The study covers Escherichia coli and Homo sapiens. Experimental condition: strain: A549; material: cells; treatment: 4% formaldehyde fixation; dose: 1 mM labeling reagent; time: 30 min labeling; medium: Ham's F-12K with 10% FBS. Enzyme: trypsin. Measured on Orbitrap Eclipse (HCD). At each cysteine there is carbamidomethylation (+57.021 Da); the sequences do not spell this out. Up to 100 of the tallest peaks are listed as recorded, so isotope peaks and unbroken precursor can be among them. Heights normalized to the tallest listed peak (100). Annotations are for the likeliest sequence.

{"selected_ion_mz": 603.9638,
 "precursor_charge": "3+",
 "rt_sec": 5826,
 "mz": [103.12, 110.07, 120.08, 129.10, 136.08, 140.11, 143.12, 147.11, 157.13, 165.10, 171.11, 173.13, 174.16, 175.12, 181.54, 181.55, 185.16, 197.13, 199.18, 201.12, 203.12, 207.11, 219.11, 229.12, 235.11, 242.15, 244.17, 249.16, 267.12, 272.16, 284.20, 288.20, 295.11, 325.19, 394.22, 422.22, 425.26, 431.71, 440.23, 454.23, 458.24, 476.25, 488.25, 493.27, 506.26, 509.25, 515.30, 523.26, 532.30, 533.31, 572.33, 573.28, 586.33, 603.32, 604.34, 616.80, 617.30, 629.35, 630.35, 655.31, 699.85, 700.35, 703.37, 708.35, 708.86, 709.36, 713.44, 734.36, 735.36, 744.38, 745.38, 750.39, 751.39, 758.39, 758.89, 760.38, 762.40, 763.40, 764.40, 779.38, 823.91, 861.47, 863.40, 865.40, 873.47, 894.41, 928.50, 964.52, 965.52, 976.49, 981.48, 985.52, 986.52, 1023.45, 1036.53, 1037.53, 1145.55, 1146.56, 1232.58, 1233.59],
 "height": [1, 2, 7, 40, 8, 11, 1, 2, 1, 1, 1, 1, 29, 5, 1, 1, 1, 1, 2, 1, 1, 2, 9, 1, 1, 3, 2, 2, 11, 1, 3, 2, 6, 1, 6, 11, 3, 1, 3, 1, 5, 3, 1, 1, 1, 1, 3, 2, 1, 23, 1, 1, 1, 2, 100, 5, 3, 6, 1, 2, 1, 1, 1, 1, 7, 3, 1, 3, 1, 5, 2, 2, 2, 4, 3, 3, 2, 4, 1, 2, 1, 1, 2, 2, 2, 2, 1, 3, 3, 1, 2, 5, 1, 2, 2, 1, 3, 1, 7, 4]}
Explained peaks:
175.12: y1
288.20: y2
425.26: y3
572.33: y4
629.35: y5
744.38: y6
928.50: y7
985.52: y8
493.27: y8 2+
1145.55: y9
573.28: y9 2+
1232.58: y10
616.80: y10 2+
708.86: y11 2+
758.39: y12 2+
823.91: y13 2+
295.11: b2
699.85: y11-H2O 2+
267.12: a2
110.07: immonium H
120.08: immonium F
136.08: immonium Y
617.30: y10 2+ iso1
630.35: y5 iso1
700.35: y11-H2O 2+ iso1
709.36: y11 2+ iso1
745.38: y6 iso1
758.89: y12 2+ iso1
986.52: y8 iso1
1146.56: y9 iso1
1233.59: y10 iso1
Suggested sequence: YMVK[Propionyl]SCGK[Propionyl]DGFHIR
ID confidence: fairly high
Formula: C80H124N22O22S2
Mass error: -0.3 ppm
Share of listed intensity explained: 25%
Backbone bonds with an ion: 13 of 13
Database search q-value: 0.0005
Source protein: Large ribosomal subunit protein uL16 (RPL10, P27635)
Residues: 75-88
Organism: Homo sapiens
Order taken from the database: none